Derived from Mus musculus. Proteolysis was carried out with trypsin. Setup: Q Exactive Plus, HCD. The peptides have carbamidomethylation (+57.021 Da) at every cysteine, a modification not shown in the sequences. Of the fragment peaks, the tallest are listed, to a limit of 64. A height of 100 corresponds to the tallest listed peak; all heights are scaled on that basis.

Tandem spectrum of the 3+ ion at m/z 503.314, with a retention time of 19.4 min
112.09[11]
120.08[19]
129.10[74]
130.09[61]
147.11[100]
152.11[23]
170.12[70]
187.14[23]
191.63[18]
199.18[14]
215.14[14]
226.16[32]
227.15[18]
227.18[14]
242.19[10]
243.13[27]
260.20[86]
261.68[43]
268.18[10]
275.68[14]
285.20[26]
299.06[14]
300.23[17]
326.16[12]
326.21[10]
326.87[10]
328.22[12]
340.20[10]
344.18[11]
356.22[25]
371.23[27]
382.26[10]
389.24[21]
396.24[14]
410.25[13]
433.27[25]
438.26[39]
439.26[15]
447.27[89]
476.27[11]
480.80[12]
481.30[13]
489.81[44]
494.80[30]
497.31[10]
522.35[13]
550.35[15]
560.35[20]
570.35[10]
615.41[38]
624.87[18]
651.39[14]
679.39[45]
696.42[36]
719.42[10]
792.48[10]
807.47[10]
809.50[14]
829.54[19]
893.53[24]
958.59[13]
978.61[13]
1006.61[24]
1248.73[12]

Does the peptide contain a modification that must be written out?
Yes; hydroxyisobutyrylation on K7.

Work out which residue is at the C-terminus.
Lysine, i.e. K.

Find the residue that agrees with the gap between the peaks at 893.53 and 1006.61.
The residue mass of leucine or isoleucine (L/I) is 113.08, which matches the gap of 113.08.

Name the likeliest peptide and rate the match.
RKPPAEK[hydroxyisobutyryl]IIEIK 0.90

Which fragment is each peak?
- 112.09: Imm-R-NH3
- 129.10: y_1-H2O
- 130.09: y_1-NH3
- 147.11: y_1
- 191.63: b_3++
- 199.18: internal-II-CO
- 215.14: internal-IE-CO
- 227.18: internal-II
- 242.19: y_2-H2O
- 243.13: internal-IE
- 260.20: y_2
- 268.18: b_2-NH3
- 275.68: b_5++
- 285.20: b_2
- 300.23: internal-K[hydroxyisobutyryl]I-CO
- 328.22: internal-K[hydroxyisobutyryl]I
- 340.20: b_6++
- 344.18: internal-EK[hydroxyisobutyryl]
- 356.22: internal-IIE
- 371.23: y_3-H2O
- 382.26: b_3
- 389.24: y_3
- 438.26: b_7-H2O++
- 447.27: b_7++
- 497.31: parent-H2O+++
- 522.35: a_5
- 550.35: b_5
- 560.35: b_9++
- 570.35: internal-EK[hydroxyisobutyryl]II
- 615.41: y_5
- 624.87: b_10++
- 651.39: a_6
- 679.39: b_6
- 829.54: y_6
- 893.53: b_7
- 958.59: y_7
- 978.61: a_8
- 1006.61: b_8
- 1248.73: b_10

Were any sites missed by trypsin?
1, after R1.

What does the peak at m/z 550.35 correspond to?
The ion at m/z 550.35 is b_5, corresponding to the first 5 residues (RKPPA), charge 1+.

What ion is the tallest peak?
m/z 147.11 is identified as y_1, representing the last residue (K), charge 1+.

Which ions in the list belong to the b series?
b2, b3, b5, b6, b7, b8, b9 and b10.